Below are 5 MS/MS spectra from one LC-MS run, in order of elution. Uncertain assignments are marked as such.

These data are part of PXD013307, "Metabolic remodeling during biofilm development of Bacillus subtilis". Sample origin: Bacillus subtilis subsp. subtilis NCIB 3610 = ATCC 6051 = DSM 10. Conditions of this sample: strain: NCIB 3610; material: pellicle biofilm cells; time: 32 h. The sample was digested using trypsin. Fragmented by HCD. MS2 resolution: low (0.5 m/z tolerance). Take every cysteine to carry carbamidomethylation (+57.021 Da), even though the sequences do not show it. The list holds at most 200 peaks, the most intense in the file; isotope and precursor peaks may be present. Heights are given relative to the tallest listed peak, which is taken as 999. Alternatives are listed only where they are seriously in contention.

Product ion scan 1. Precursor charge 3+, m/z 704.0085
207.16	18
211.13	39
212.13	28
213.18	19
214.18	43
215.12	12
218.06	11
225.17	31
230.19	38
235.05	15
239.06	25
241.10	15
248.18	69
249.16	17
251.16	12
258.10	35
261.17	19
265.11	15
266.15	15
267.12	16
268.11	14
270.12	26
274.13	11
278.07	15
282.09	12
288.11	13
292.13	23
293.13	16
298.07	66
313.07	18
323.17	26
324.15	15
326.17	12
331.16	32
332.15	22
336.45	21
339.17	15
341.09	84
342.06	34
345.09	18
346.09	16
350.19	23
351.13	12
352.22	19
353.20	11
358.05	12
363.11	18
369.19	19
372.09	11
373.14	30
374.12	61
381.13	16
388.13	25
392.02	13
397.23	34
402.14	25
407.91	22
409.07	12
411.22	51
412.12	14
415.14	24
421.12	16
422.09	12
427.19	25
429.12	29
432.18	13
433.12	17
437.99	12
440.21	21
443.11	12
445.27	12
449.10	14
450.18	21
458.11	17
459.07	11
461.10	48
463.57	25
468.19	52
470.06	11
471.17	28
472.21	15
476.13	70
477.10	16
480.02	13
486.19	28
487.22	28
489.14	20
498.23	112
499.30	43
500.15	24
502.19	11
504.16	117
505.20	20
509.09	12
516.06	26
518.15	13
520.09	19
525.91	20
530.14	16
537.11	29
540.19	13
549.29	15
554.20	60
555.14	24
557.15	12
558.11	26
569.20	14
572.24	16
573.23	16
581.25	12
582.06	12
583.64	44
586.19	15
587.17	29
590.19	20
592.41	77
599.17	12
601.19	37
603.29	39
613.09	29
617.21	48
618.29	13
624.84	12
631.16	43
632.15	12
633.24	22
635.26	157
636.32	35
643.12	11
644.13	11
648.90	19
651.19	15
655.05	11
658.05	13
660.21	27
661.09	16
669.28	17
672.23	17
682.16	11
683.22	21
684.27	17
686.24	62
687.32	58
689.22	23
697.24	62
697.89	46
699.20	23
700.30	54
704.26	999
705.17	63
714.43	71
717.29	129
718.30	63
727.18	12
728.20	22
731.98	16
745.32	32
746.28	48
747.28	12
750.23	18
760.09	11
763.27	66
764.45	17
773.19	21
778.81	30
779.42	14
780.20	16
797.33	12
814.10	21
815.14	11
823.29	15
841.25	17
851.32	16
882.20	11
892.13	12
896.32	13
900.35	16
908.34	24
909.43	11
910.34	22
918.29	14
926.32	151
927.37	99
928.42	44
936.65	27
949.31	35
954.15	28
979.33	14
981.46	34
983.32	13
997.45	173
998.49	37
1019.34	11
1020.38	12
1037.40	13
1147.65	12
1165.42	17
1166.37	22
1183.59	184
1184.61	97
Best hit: NVAT[Dehydrated]GEYPIWAYQHSYTK
Estimated confidence: 55%
Next best: NVATGE[Dehydrated]YPIWAYQHSYTK - 30%; other - 15%
Same sequence; the site is what is uncertain.
Peaks accounted for for the first candidate:
mz,ion
248.18,y2+
411.22,y3+
498.23,y4+
635.26,y5+
763.27,y6+
926.32,y7+
997.45,y8+
1183.59,y9+
592.41,y9++
648.90,y10++
697.24,y11++
778.81,y12++
214.18,b2+
554.20,b6+
717.29,b7+
745.32,y6-H2O+
746.28,y6-NH3+
267.12,b3-H2O+
350.19,b4-H2O+
700.30,b7-NH3+
797.33,b8-NH3+
412.12,y3+ isotope
555.14,b6+ isotope
636.32,y5+ isotope
718.30,b7+ isotope
747.28,y6-NH3+ isotope
764.45,y6+ isotope

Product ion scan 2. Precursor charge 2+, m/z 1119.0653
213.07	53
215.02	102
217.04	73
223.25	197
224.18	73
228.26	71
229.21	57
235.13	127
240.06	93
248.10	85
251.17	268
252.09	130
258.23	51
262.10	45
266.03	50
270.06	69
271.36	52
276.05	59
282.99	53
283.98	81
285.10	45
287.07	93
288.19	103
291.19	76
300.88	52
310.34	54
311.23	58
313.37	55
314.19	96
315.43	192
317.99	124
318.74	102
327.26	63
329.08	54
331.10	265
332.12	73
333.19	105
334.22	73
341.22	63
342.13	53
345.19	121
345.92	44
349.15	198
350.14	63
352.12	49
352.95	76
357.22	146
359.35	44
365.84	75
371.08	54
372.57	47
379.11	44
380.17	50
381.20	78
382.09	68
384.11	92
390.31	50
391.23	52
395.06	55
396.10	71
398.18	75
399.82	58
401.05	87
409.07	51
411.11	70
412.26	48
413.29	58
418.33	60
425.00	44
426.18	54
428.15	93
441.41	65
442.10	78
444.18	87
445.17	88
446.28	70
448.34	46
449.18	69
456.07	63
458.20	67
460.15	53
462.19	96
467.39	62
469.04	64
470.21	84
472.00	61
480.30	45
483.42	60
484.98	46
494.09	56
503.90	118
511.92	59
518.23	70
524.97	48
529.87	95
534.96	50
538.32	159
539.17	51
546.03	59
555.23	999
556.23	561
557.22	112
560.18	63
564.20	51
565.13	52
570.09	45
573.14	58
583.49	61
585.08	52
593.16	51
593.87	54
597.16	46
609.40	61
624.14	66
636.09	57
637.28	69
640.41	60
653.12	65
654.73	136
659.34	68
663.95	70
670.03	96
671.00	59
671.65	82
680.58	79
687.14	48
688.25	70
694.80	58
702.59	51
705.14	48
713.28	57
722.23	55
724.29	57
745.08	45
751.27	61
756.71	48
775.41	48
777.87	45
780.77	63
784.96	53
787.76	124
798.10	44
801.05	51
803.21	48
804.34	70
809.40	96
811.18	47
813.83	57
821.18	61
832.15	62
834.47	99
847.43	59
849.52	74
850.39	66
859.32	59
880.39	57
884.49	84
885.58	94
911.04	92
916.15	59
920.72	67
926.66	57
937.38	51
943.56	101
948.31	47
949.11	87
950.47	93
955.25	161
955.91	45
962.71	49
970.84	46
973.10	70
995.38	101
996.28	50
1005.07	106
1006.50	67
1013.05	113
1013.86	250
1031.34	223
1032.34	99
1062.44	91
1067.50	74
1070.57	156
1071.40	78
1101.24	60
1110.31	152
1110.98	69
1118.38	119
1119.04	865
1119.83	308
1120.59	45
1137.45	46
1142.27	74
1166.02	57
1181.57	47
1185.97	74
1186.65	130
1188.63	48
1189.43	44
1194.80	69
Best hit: NPHLTTSNWDWTIDPIGLR picked at isotope +1
Estimated confidence: 99%
Peaks accounted for:
mz,ion
288.19,y2+
345.19,y3+
458.20,y4+
555.23,y5+
884.49,y8+
1070.57,y9+
1013.05,y17++
349.15,b3+
462.19,b4+
751.27,b7+
538.32,y5-NH3+
331.10,b3-H2O+
444.18,b4-H2O+
445.17,b4-NH3+
847.43,b8-H2O+
350.14,b3+ isotope
539.17,y5-NH3+ isotope
1071.40,y9+ isotope

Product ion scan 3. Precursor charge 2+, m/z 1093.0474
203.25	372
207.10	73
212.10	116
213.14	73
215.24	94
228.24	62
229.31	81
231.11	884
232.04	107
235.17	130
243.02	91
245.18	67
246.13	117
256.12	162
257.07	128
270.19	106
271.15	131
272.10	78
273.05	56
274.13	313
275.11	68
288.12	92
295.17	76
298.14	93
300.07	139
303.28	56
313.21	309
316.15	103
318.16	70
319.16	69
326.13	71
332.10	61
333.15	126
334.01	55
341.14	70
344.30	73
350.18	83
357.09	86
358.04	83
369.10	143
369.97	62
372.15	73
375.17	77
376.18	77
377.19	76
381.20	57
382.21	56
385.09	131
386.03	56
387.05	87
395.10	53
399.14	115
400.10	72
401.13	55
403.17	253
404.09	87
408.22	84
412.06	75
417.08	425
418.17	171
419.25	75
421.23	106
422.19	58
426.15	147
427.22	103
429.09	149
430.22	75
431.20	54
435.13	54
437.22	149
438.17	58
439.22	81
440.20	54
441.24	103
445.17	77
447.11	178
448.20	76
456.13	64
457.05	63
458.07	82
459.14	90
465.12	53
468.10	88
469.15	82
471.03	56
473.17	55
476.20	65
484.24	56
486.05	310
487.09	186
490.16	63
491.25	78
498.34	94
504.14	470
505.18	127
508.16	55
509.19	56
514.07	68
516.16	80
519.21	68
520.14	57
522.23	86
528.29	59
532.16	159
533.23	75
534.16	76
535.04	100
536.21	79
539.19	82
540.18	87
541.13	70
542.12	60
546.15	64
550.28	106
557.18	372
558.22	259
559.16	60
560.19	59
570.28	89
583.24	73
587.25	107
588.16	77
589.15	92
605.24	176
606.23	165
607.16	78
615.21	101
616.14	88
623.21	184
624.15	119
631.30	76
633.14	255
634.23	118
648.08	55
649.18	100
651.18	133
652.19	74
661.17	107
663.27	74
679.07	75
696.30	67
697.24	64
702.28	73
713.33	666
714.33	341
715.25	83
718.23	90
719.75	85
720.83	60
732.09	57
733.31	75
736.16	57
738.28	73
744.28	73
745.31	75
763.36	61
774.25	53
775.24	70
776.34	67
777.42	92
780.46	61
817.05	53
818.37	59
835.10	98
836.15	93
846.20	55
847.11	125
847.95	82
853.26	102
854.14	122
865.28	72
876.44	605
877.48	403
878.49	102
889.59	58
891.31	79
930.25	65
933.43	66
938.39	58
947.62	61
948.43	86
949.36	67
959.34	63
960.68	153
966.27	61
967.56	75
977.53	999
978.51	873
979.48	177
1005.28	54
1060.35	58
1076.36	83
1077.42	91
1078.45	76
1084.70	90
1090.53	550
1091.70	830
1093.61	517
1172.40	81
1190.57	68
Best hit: TEWSFSDIELTYRPNTLL
Estimated confidence: 99%
Peaks accounted for:
mz,ion
245.18,y2+
557.18,y5+
713.33,y6+
876.44,y7+
977.53,y8+
1090.53,y9+
231.11,b2+
417.08,b3+
504.14,b4+
651.18,b5+
738.28,b6+
853.26,b7+
966.27,b8+
540.18,y5-NH3+
696.30,y6-NH3+
399.14,b3-H2O+
486.05,b4-H2O+
633.14,b5-H2O+
948.43,b8-H2O+
1077.42,b9-H2O+
1190.57,b10-H2O+
476.20,a4+
623.21,a5+
938.39,a8+
505.18,b4+ isotope
634.23,b5-H2O+ isotope
652.19,b5+ isotope
714.33,y6+ isotope
877.48,y7+ isotope
1078.45,b9-H2O+ isotope

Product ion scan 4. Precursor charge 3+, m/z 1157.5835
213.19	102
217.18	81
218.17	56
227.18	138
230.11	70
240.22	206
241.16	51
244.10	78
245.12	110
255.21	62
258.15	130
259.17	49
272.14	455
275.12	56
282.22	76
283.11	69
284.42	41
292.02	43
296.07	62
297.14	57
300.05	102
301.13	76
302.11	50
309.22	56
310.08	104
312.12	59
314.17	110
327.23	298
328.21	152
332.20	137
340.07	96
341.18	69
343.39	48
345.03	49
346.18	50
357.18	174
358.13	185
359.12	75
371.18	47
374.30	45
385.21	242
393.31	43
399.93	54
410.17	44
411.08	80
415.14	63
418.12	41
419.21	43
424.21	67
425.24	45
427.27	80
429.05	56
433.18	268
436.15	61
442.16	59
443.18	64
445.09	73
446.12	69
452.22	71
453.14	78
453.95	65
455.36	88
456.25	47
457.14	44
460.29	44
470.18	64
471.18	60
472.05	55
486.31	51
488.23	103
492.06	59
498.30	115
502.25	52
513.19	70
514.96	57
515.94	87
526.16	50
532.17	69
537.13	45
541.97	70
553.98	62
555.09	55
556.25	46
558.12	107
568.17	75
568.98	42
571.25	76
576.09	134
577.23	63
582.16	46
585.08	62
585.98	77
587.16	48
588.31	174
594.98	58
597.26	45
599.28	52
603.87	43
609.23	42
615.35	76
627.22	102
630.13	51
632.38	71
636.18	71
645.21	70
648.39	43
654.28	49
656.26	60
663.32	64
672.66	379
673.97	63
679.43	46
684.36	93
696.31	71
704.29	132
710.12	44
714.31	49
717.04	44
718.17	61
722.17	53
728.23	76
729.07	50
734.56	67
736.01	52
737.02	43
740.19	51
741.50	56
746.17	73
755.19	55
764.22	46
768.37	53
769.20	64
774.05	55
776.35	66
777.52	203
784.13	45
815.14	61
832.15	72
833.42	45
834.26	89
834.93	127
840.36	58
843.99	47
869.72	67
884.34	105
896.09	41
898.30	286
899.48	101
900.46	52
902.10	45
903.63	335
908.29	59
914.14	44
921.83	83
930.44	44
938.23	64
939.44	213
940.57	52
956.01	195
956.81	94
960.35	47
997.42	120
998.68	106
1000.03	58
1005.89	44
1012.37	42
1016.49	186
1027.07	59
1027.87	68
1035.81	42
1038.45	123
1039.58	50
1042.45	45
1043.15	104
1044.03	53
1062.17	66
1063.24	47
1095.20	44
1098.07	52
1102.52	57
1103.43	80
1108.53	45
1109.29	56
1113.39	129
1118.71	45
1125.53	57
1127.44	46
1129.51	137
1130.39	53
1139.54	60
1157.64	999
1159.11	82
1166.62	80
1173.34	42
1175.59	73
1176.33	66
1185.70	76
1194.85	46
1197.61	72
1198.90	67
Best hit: GVTSPETTFSTCFGSPFLPLPAHVYAEMLGKK picked at isotope +1
Estimated confidence: 90%
Peaks accounted for:
mz,ion
275.12,y2+
332.20,y3+
776.35,y7+
939.44,y8+
1038.45,y9+
1175.59,y10+
588.31,y10++
777.52,y14++
956.01,y17++
258.15,b3+
442.16,b5+
571.25,b6+
1108.53,b11+
424.21,b5-H2O+
230.11,a3+
940.57,y8+ isotope
1039.58,y9+ isotope

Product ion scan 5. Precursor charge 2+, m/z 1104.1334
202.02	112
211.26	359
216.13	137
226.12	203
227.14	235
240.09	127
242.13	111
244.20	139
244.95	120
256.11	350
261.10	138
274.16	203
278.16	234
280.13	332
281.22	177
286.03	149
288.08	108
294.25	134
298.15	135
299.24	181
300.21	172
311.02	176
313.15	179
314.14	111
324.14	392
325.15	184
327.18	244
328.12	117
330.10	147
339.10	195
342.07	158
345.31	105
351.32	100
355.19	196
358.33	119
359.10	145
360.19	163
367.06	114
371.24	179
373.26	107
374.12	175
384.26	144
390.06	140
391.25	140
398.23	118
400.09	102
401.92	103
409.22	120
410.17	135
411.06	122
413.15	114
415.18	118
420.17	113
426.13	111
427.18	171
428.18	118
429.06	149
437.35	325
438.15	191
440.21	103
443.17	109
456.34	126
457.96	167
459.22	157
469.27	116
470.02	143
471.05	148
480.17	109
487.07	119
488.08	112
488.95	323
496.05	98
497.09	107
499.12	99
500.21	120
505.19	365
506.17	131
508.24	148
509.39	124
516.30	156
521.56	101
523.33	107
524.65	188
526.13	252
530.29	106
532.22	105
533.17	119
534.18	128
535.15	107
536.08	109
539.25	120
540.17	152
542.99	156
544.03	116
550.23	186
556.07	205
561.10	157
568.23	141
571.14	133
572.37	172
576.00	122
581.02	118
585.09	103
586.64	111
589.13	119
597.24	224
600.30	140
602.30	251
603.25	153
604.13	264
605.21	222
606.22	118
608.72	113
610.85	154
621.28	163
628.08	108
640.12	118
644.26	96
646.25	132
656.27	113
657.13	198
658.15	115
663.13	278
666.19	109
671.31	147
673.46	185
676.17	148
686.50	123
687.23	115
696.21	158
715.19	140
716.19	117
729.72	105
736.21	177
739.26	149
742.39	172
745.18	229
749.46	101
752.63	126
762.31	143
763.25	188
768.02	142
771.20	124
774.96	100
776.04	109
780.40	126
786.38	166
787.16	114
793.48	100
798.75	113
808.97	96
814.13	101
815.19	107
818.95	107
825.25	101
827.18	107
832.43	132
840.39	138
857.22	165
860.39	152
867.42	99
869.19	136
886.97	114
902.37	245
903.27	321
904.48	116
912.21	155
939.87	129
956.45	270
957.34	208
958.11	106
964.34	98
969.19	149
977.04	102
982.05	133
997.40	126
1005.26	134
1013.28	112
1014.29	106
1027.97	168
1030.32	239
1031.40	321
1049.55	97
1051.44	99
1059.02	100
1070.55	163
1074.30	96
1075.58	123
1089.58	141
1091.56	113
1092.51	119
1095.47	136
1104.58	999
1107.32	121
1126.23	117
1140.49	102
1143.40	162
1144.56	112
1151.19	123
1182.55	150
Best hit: PLLLIAEDVEGEALATLVVNK
Estimated confidence: 85%
Next best: other - 15%
Peaks accounted for:
mz,ion
261.10,y2+
360.19,y3+
459.22,y4+
572.37,y5+
673.46,y6+
729.72,y14++
211.26,b2+
324.14,b3+
437.35,b4+
1095.47,precursor-H2O++